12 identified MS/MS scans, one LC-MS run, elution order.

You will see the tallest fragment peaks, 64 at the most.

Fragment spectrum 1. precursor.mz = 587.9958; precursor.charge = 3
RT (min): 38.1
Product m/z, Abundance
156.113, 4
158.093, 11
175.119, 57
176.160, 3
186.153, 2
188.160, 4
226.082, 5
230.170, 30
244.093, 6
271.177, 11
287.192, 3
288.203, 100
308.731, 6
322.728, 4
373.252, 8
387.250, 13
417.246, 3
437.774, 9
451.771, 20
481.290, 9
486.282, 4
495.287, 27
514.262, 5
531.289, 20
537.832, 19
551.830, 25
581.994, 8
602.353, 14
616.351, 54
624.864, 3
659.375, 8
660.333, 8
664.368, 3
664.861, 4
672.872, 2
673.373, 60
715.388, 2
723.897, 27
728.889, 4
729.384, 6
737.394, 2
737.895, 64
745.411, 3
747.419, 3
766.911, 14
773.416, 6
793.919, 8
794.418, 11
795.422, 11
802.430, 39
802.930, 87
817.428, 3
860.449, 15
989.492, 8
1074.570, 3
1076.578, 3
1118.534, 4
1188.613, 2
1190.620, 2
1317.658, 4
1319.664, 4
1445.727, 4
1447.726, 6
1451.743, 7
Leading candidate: (+229.16)-GK(+229.16)EESLENEIR
Confidence: confident, 99%
PTMs: a TMT 6/10/11-plex tag on the N-terminus and a TMT 6/10/11-plex tag on K2
Calculated monoisotopic mass: 1760.9674 Da
Measured neutral mass: 1760.966 Da
Residues the ladder does not order: none
Marked peaks:
| m/z | ion |
|---|---|
| 158.093 | y1-NH3 |
| 175.119 | y1 |
| 226.082 | internal EN-H2O |
| 230.170 | intact tag |
| 244.093 | internal EN |
| 271.177 | y2-NH3 |
| 287.192 | b1 |
| 288.203 | y2 |
| 322.728 | b2++ |
| 387.250 | b3++ |
| 417.246 | y3 |
| 451.771 | b4++ |
| 486.282 | b5-H2O++ |
| 495.287 | b5++ |
| 514.262 | y4-NH3 |
| 531.289 | y4 |
| 551.830 | b6++ |
| 581.994 | prec-H2O+++ |
| 616.351 | b7++ |
| 660.333 | y5 |
| 664.368 | b8-H2O++ |
| 664.861 | b8-NH3++ |
| 673.373 | b8++ |
| 728.889 | b9-H2O++ |
| 729.384 | b9-NH3++ |
| 737.895 | b9++ |
| 773.416 | y6 |
| 860.449 | y7 |
| 989.492 | y8 |
| 1118.534 | y9 |

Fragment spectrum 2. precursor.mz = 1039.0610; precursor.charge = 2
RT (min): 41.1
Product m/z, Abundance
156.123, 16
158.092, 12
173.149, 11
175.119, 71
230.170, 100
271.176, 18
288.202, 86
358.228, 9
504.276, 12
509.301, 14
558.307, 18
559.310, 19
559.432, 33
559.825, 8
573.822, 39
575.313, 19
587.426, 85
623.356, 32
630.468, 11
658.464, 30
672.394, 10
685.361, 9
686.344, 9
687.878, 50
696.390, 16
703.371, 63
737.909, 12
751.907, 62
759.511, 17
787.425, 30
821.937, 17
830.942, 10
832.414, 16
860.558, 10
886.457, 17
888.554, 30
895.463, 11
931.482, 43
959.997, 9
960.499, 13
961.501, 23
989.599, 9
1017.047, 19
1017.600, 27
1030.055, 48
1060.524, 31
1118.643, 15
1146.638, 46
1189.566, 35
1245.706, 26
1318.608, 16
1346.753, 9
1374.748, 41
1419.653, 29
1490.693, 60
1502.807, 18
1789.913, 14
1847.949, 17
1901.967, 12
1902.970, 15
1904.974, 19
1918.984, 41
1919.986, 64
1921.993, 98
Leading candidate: (+229.16)-K(+229.16)ATEEEVEQASELR
Confidence: confident, 99%
PTMs: a TMT 6/10/11-plex tag on the N-terminus and a TMT 6/10/11-plex tag on K1
Calculated monoisotopic mass: 2076.1105 Da
Measured neutral mass: 2076.107 Da
Residues the ladder does not order: none
Marked peaks:
| m/z | ion |
|---|---|
| 158.092 | y1-NH3 |
| 175.119 | y1 |
| 230.170 | intact tag |
| 271.176 | y2-NH3 |
| 288.202 | y2 |
| 504.276 | y4 |
| 559.432 | a1 |
| 575.313 | y5 |
| 587.426 | b1 |
| 623.356 | b7++ |
| 630.468 | a2 |
| 658.464 | b2 |
| 685.361 | y6-H2O |
| 686.344 | y6-NH3 |
| 687.878 | b8++ |
| 703.371 | y6 |
| 751.907 | b9++ |
| 759.511 | b3 |
| 787.425 | b10++ |
| 821.937 | b11-H2O++ |
| 830.942 | b11++ |
| 832.414 | y7 |
| 860.558 | a4 |
| 886.457 | b12-H2O++ |
| 888.554 | b4 |
| 895.463 | b12++ |
| 931.482 | y8 |
| 989.599 | a5 |
| 1017.600 | b5 |
| 1030.055 | prec-H2O++ |
| 1060.524 | y9 |
| 1118.643 | a6 |
| 1146.638 | b6 |
| 1189.566 | y10 |
| 1245.706 | b7 |
| 1318.608 | y11 |
| 1346.753 | a8 |
| 1374.748 | b8 |
| 1419.653 | y12 |
| 1490.693 | y13 |
| 1502.807 | b9 |
| 1789.913 | b12 |

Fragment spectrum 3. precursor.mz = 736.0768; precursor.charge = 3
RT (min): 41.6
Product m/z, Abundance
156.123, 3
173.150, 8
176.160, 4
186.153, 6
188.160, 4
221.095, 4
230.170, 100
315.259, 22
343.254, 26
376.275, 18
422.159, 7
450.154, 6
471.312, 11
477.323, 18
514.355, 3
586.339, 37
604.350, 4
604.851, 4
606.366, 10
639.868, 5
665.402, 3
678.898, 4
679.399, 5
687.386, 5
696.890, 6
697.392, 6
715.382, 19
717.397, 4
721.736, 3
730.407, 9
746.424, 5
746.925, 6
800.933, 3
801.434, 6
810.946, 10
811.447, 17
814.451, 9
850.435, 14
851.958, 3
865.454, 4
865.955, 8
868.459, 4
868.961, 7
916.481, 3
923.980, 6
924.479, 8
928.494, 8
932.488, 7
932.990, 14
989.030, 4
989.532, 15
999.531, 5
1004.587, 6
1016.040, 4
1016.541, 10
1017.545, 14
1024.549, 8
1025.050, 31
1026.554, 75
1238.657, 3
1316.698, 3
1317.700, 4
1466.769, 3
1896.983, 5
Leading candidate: (+229.16)-IQDEVNAK(+229.16)DEETK(+229.16)
Confidence: confident, 99%
PTMs: a TMT 6/10/11-plex tag on the N-terminus, a TMT 6/10/11-plex tag on K8 and a TMT 6/10/11-plex tag on K13
Calculated monoisotopic mass: 2205.2097 Da
Measured neutral mass: 2205.209 Da
Residues the ladder does not order: D9-E10
Marked peaks:
| m/z | ion |
|---|---|
| 230.170 | intact tag |
| 315.259 | a1 |
| 343.254 | b1 |
| 376.275 | y1 |
| 471.312 | b2 |
| 477.323 | y2 |
| 586.339 | b3 |
| 604.350 | y6++ |
| 604.851 | y6++ isotope |
| 606.366 | y3 |
| 639.868 | y7++ |
| 678.898 | b8++ |
| 679.399 | b8++ isotope |
| 687.386 | a4 |
| 696.890 | y8++ |
| 697.392 | y8++ isotope |
| 715.382 | b4 |
| 717.397 | y4-H2O |
| 730.407 | prec-NH3+++ |
| 746.424 | y9++ |
| 746.925 | y9++ isotope |
| 800.933 | b10++ |
| 801.434 | b10++ isotope |
| 810.946 | y10++ |
| 811.447 | y10++ isotope |
| 814.451 | b5 |
| 850.435 | y5 |
| 865.454 | b11++ |
| 865.955 | b11++ isotope |
| 868.459 | y11++ |
| 868.961 | y11++ isotope |
| 923.980 | y12-NH3++ |
| 924.479 | y12-NH3++ isotope |
| 928.494 | b6 |
| 932.488 | y12++ |
| 932.990 | y12++ isotope |
| 999.531 | b7 |

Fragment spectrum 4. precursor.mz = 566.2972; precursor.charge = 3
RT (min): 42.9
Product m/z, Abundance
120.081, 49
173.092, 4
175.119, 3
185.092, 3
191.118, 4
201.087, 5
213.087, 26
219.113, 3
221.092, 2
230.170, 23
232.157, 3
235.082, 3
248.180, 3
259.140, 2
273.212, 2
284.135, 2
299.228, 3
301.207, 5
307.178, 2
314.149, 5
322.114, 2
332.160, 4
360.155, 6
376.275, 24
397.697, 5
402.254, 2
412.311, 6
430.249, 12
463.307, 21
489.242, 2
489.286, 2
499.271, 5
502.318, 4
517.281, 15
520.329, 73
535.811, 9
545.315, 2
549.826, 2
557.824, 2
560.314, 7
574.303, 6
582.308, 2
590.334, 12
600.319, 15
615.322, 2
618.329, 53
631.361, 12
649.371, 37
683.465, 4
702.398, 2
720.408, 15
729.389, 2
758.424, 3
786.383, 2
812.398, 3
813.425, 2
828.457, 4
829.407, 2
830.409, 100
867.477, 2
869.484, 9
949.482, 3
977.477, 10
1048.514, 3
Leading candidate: (+229.16)-AESTPDFAEGSK(+229.16)
Confidence: confident, 99%
PTMs: a TMT 6/10/11-plex tag on the N-terminus and a TMT 6/10/11-plex tag on K12
Calculated monoisotopic mass: 1695.8721 Da
Measured neutral mass: 1695.870 Da
Residues the ladder does not order: P5-D6
Marked peaks:
| m/z | ion |
|---|---|
| 120.081 | Imm-F |
| 173.092 | internal AE-CO |
| 185.092 | internal PD-CO |
| 191.118 | internal FA-CO |
| 201.087 | internal AE |
| 213.087 | internal PD |
| 219.113 | internal FA |
| 230.170 | intact tag |
| 232.157 | y2++ |
| 273.212 | a1 |
| 301.207 | b1 |
| 360.155 | internal PDF |
| 376.275 | y1 |
| 402.254 | a2 |
| 430.249 | b2 |
| 463.307 | y2 |
| 489.286 | a3 |
| 499.271 | b3-H2O |
| 502.318 | y3-H2O |
| 517.281 | b3 |
| 520.329 | y3 |
| 590.334 | a4 |
| 600.319 | b4-H2O |
| 618.329 | b4 |
| 631.361 | y4-H2O |
| 649.371 | y4 |
| 702.398 | y5-H2O |
| 720.408 | y5 |
| 812.398 | b6-H2O |
| 830.409 | b6 |
| 867.477 | y6 |
| 949.482 | a7 |
| 977.477 | b7 |
| 1048.514 | b8 |

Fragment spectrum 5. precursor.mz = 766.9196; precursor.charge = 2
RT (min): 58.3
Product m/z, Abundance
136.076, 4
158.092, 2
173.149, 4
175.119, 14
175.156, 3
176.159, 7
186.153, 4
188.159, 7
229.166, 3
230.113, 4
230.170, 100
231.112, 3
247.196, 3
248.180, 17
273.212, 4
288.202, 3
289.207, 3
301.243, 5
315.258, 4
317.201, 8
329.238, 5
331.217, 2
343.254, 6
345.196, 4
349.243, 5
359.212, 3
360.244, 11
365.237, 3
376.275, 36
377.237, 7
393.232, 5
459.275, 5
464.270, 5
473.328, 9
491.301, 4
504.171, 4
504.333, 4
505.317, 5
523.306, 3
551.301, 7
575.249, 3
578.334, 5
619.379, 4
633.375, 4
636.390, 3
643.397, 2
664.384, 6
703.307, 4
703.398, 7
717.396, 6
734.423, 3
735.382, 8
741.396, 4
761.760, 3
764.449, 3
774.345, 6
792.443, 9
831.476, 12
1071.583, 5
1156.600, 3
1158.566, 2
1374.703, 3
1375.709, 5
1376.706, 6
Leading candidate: (+229.16)-FSSLQYSDK(+229.16)
Confidence: confident, 99%
PTMs: a TMT 6/10/11-plex tag on the N-terminus and a TMT 6/10/11-plex tag on K9
Calculated monoisotopic mass: 1531.8288 Da
Measured neutral mass: 1531.825 Da
Residues the ladder does not order: none
Marked peaks:
| m/z | ion |
|---|---|
| 136.076 | Imm-Y |
| 230.170 | intact tag |
| 349.243 | a1 |
| 376.275 | y1 |
| 377.237 | b1 |
| 464.270 | b2 |
| 491.301 | y2 |
| 523.306 | a3 |
| 551.301 | b3 |
| 578.334 | y3 |
| 636.390 | a4 |
| 664.384 | b4 |
| 741.396 | y4 |
| 764.449 | a5 |
| 792.443 | b5 |
| 1156.600 | y8 |

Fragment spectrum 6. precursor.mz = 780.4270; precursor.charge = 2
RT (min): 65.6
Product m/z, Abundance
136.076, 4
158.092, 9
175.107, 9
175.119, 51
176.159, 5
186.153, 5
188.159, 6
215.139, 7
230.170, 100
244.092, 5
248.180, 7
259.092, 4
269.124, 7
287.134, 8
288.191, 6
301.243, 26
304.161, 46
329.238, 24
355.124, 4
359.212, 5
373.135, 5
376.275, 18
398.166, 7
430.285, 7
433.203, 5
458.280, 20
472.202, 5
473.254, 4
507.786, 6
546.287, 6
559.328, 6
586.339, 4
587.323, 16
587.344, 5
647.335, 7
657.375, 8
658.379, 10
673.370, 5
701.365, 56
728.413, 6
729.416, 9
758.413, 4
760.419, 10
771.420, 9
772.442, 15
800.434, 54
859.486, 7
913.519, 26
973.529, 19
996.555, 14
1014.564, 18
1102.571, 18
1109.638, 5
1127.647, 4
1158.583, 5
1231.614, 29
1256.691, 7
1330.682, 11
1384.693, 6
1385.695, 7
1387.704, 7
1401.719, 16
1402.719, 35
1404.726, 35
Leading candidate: (+229.16)-VEENVLTLEER
Confidence: confident, 99%
PTMs: a TMT 6/10/11-plex tag on the N-terminus
Calculated monoisotopic mass: 1558.8405 Da
Measured neutral mass: 1558.839 Da
Residues the ladder does not order: none
Marked peaks:
| m/z | ion |
|---|---|
| 158.092 | y1-NH3 |
| 175.119 | y1 |
| 215.139 | internal LT |
| 230.170 | intact tag |
| 244.092 | internal EN |
| 259.092 | internal EE |
| 287.134 | y2-NH3 |
| 301.243 | a1 |
| 304.161 | y2 |
| 329.238 | b1 |
| 355.124 | internal EEN-H2O |
| 373.135 | internal EEN |
| 430.285 | a2 |
| 433.203 | y3 |
| 458.280 | b2 |
| 472.202 | internal EENV |
| 546.287 | y4 |
| 559.328 | a3 |
| 587.323 | b3 |
| 647.335 | y5 |
| 673.370 | a4 |
| 701.365 | b4 |
| 760.419 | y6 |
| 771.420 | prec-H2O++ |
| 772.442 | a5 |
| 800.434 | b5 |
| 859.486 | y7 |
| 913.519 | b6 |
| 973.529 | y8 |
| 996.555 | b7-H2O |
| 1014.564 | b7 |
| 1102.571 | y9 |
| 1109.638 | b8-H2O |
| 1127.647 | b8 |
| 1231.614 | y10 |
| 1256.691 | b9 |

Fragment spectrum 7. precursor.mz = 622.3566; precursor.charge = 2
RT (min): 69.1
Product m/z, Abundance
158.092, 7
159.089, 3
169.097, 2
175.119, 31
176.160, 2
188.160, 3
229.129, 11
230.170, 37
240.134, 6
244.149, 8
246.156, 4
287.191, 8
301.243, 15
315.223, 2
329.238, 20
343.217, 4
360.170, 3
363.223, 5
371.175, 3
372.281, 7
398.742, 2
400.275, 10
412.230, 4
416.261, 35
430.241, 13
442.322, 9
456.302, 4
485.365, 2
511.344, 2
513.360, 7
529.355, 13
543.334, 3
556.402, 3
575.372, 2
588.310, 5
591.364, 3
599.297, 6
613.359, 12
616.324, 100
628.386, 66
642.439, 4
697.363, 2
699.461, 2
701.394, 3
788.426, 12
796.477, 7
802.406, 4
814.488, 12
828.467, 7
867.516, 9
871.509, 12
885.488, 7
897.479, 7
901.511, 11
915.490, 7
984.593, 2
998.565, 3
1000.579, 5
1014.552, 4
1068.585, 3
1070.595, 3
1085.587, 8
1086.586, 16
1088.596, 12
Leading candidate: (+229.16)-GLLDPAAMAR
Confidence: confident, 99%
PTMs: a TMT 6/10/11-plex tag on the N-terminus
Calculated monoisotopic mass: 1242.6957 Da
Measured neutral mass: 1242.699 Da
Residues the ladder does not order: P5-A6
Marked peaks:
| m/z | ion |
|---|---|
| 158.092 | y1-NH3 |
| 169.097 | internal PA |
| 175.119 | y1 |
| 229.129 | y2-NH3 |
| 230.170 | intact tag |
| 240.134 | internal PAA |
| 246.156 | y2 |
| 287.191 | b1 |
| 360.170 | y3-NH3 |
| 371.175 | internal PAAM |
| 372.281 | a2 |
| 400.275 | b2 |
| 485.365 | a3 |
| 513.360 | b3 |
| 599.297 | y6-NH3 |
| 616.324 | y6 |
| 628.386 | b4 |
| 796.477 | b6 |
| 867.516 | b7 |

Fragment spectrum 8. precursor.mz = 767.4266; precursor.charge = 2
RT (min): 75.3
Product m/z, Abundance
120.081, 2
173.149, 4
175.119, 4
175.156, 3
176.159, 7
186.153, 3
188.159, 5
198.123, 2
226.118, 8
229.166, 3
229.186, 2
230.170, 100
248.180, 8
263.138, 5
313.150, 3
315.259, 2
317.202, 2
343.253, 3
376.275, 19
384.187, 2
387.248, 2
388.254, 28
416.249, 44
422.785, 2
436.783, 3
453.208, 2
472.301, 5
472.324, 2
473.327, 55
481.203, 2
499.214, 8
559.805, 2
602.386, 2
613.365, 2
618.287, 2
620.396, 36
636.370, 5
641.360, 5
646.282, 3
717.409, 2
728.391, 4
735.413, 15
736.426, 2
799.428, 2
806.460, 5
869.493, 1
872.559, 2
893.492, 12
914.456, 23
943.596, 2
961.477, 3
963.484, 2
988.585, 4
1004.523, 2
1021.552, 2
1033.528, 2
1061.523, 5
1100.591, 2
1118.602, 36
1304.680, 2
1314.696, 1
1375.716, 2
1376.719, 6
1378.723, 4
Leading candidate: (+229.16)-WPQSADFPK(+229.16)
Confidence: confident, 99%
PTMs: a TMT 6/10/11-plex tag on the N-terminus and a TMT 6/10/11-plex tag on K9
Calculated monoisotopic mass: 1532.8393 Da
Measured neutral mass: 1532.839 Da
Residues the ladder does not order: none
Marked peaks:
| m/z | ion |
|---|---|
| 120.081 | Imm-F |
| 198.123 | internal PQ-CO |
| 226.118 | internal PQ |
| 230.170 | intact tag |
| 313.150 | internal PQS |
| 376.275 | y1 |
| 384.187 | internal PQSA |
| 388.254 | a1 |
| 416.249 | b1 |
| 473.327 | y2 |
| 499.214 | internal PQSAD |
| 559.805 | y8++ |
| 602.386 | y3-H2O |
| 613.365 | a3 |
| 620.396 | y3 |
| 641.360 | b3 |
| 646.282 | internal PQSADF |
| 717.409 | y4-H2O |
| 728.391 | b4 |
| 799.428 | b5 |
| 806.460 | y5 |
| 893.492 | y6 |
| 914.456 | b6 |
| 1004.523 | y7-NH3 |
| 1021.552 | y7 |
| 1033.528 | a7 |
| 1061.523 | b7 |
| 1100.591 | y8-H2O |
| 1118.602 | y8 |

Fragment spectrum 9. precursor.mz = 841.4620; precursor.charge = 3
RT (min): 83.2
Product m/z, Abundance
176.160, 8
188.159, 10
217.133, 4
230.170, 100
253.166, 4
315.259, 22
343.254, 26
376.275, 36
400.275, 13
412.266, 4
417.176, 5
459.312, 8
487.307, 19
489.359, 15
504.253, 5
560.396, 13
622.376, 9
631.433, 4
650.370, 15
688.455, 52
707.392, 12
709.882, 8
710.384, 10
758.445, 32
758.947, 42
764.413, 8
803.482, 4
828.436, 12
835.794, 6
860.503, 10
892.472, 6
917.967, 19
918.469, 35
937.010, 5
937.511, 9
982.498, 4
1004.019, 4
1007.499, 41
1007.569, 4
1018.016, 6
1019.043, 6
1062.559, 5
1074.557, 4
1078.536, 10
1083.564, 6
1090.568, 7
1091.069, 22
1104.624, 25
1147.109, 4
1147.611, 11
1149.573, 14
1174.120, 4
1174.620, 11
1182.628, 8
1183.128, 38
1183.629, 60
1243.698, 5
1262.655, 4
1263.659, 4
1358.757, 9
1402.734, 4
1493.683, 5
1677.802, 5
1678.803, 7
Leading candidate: (+229.16)-LGSYGGQDAAIRPFGDGAALK(+229.16)
Confidence: confident, 99%
PTMs: a TMT 6/10/11-plex tag on the N-terminus and a TMT 6/10/11-plex tag on K21
Calculated monoisotopic mass: 2521.3695 Da
Measured neutral mass: 2521.364 Da
Residues the ladder does not order: none
Marked peaks:
| m/z | ion |
|---|---|
| 230.170 | intact tag |
| 315.259 | a1 |
| 343.254 | b1 |
| 376.275 | y1 |
| 400.275 | b2 |
| 412.266 | internal AAIR |
| 417.176 | internal PFGD |
| 459.312 | a3 |
| 487.307 | b3 |
| 489.359 | y2 |
| 560.396 | y3 |
| 622.376 | a4 |
| 631.433 | y4 |
| 650.370 | b4 |
| 688.455 | y5 |
| 707.392 | b5 |
| 709.882 | b12++ |
| 710.384 | b12++ isotope |
| 758.445 | y13++ |
| 758.947 | y13++ isotope |
| 764.413 | b6 |
| 803.482 | y6 |
| 835.794 | prec-NH3+++ |
| 860.503 | y7 |
| 892.472 | b7 |
| 917.967 | b16++ |
| 918.469 | b16++ isotope |
| 937.010 | y17++ |
| 937.511 | y17++ isotope |
| 1007.499 | b8 |
| 1007.569 | y8 |
| 1078.536 | b9 |
| 1090.568 | y20++ |
| 1104.624 | y9 |
| 1149.573 | b10 |
| 1243.698 | y10-NH3 |
| 1262.655 | b11 |
| 1263.659 | b11 isotope |

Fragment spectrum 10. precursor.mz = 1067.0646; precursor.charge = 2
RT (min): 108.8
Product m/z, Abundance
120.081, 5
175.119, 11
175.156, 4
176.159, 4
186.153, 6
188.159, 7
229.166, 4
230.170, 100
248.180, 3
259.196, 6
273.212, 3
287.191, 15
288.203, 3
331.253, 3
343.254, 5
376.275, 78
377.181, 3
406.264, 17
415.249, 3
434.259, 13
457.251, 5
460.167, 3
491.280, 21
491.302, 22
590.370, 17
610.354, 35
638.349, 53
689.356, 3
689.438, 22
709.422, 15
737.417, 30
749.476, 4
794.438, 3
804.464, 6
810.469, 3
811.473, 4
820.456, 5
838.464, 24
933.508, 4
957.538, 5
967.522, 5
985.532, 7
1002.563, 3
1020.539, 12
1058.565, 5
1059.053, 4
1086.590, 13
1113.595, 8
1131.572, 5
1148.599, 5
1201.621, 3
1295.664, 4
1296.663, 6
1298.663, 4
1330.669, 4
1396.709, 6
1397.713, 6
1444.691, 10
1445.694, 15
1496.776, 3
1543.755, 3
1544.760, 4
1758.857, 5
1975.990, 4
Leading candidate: (+229.16)-GFGFVTFQSEDVVDK(+229.16)
Confidence: confident, 99%
PTMs: a TMT 6/10/11-plex tag on the N-terminus and a TMT 6/10/11-plex tag on K15
Calculated monoisotopic mass: 2132.1196 Da
Measured neutral mass: 2132.115 Da
Residues the ladder does not order: none
Marked peaks:
| m/z | ion |
|---|---|
| 120.081 | Imm-F |
| 230.170 | intact tag |
| 259.196 | a1 |
| 287.191 | b1 |
| 376.275 | y1 |
| 377.181 | internal TFQ |
| 406.264 | a2 |
| 434.259 | b2 |
| 460.167 | internal QSED |
| 491.280 | b3 |
| 491.302 | y2 |
| 590.370 | y3 |
| 610.354 | a4 |
| 638.349 | b4 |
| 689.438 | y4 |
| 709.422 | a5 |
| 737.417 | b5 |
| 804.464 | y5 |
| 810.469 | a6 |
| 811.473 | a6 isotope |
| 820.456 | b6-H2O |
| 838.464 | b6 |
| 933.508 | y6 |
| 957.538 | a7 |
| 967.522 | b7-H2O |
| 985.532 | b7 |
| 1020.539 | y7 |
| 1113.595 | b8 |
| 1131.572 | y8-NH3 |
| 1148.599 | y8 |
| 1295.664 | y9 |
| 1396.709 | y10 |
| 1397.713 | y10 isotope |
| 1444.691 | b11 |
| 1445.694 | b11 isotope |
| 1543.755 | b12 |
| 1544.760 | b12 isotope |

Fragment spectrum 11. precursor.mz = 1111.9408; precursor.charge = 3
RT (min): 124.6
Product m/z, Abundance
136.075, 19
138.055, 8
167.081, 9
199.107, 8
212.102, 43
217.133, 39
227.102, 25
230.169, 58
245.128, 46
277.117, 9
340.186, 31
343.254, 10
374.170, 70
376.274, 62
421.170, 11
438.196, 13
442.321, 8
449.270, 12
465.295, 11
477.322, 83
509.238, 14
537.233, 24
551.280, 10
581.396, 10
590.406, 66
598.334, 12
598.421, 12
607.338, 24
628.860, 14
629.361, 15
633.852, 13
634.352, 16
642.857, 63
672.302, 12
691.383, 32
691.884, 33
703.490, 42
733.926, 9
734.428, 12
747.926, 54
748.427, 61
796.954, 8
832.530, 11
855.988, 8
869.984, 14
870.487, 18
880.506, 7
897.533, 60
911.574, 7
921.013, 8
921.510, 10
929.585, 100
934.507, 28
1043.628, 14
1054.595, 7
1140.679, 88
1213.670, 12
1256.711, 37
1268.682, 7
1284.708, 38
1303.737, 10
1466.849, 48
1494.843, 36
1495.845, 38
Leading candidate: (+229.16)-LVRPSDGATSAPLPFEYYPNPELLTK(+229.16)
Confidence: confident, 99%
PTMs: a TMT 6/10/11-plex tag on the N-terminus and a TMT 6/10/11-plex tag on K26
Calculated monoisotopic mass: 3332.8062 Da
Measured neutral mass: 3332.801 Da
Residues the ladder does not order: P4-D6, G7-S10, P14-F15
Marked peaks:
| m/z | ion |
|---|---|
| 136.075 | Imm-Y |
| 199.107 | internal PE-CO |
| 212.102 | internal PN |
| 217.133 | internal PF-CO |
| 227.102 | internal PE |
| 230.169 | intact tag |
| 245.128 | internal PF |
| 277.117 | internal FE |
| 340.186 | internal PEL |
| 343.254 | b1 |
| 374.170 | internal PFE |
| 376.274 | y1 |
| 438.196 | internal PNPE |
| 442.321 | b2 |
| 449.270 | b6++ |
| 465.295 | y6++ |
| 477.322 | y2 |
| 537.233 | internal PFEY |
| 551.280 | internal PNPEL |
| 581.396 | b3-NH3 |
| 590.406 | y3 |
| 598.334 | b10-H2O++ |
| 598.421 | b3 |
| 607.338 | b10++ |
| 633.852 | b11-H2O++ |
| 634.352 | b11-H2O++ isotope |
| 642.857 | b11++ |
| 691.383 | b12++ |
| 691.884 | b12++ isotope |
| 703.490 | y4 |
| 747.926 | b13++ |
| 748.427 | b13++ isotope |
| 832.530 | y5 |
| 869.984 | b15++ |
| 870.487 | b15++ isotope |
| 880.506 | b6-NH3 |
| 897.533 | b6 |
| 911.574 | y6-H2O |
| 929.585 | y6 |
| 934.507 | b16++ |
| 1043.628 | y7 |
| 1140.679 | y8 |
| 1213.670 | b10 |
| 1256.711 | a11 |
| 1284.708 | b11 |
| 1303.737 | y9 |
| 1466.849 | a13 |
| 1494.843 | b13 |
| 1495.845 | b13 isotope |

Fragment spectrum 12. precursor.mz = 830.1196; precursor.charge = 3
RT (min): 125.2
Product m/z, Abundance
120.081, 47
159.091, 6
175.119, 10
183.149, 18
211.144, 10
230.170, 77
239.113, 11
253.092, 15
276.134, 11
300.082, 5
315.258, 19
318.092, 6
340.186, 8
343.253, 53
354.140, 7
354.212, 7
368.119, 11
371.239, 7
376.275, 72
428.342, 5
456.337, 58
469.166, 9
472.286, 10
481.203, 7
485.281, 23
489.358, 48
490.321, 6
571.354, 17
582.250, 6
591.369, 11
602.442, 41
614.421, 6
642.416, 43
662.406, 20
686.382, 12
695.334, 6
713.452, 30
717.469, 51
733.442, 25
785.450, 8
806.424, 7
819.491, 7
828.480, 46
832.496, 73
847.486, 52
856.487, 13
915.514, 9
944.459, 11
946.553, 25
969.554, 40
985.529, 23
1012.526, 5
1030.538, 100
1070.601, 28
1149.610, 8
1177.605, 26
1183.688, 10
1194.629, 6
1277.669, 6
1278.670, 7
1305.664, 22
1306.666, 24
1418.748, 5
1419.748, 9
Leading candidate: (+229.16)-LLWADSDFQLTHDDLLK(+229.16)
Confidence: confident, 99%
PTMs: a TMT 6/10/11-plex tag on the N-terminus and a TMT 6/10/11-plex tag on K17
Calculated monoisotopic mass: 2487.3415 Da
Measured neutral mass: 2487.337 Da
Residues the ladder does not order: none
Marked peaks:
| m/z | ion |
|---|---|
| 120.081 | Imm-F |
| 159.091 | Imm-W |
| 230.170 | intact tag |
| 239.113 | internal TH |
| 253.092 | internal HD |
| 276.134 | internal FQ |
| 300.082 | internal DSD-H2O |
| 315.258 | a1 |
| 318.092 | internal DSD |
| 343.253 | b1 |
| 354.140 | internal THD |
| 368.119 | internal HDD |
| 376.275 | y1 |
| 428.342 | a2 |
| 456.337 | b2 |
| 469.166 | internal THDD |
| 481.203 | internal HDDL |
| 485.281 | y6++ |
| 489.358 | y2 |
| 602.442 | y3 |
| 614.421 | a3 |
| 642.416 | b3 |
| 713.452 | b4 |
| 717.469 | y4 |
| 828.480 | b5 |
| 832.496 | y5 |
| 915.514 | b6 |
| 969.554 | y6 |
| 1012.526 | b7-H2O |
| 1030.538 | b7 |
| 1070.601 | y7 |
| 1149.610 | a8 |
| 1177.605 | b8 |
| 1183.688 | y8 |
| 1277.669 | a9 |
| 1278.670 | a9 isotope |
| 1305.664 | b9 |
| 1306.666 | b9 isotope |
| 1418.748 | b10 |
| 1419.748 | b10 isotope |

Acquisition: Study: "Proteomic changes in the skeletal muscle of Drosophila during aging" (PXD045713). Origin (species): Drosophila melanogaster. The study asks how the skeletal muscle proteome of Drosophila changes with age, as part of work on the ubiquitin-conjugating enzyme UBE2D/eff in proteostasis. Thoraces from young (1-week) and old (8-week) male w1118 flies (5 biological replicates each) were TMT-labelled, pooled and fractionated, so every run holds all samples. Protein digestion was performed with trypsin. Fragmentation was carried out by HCD, with Orbitrap Fusion as the instrument.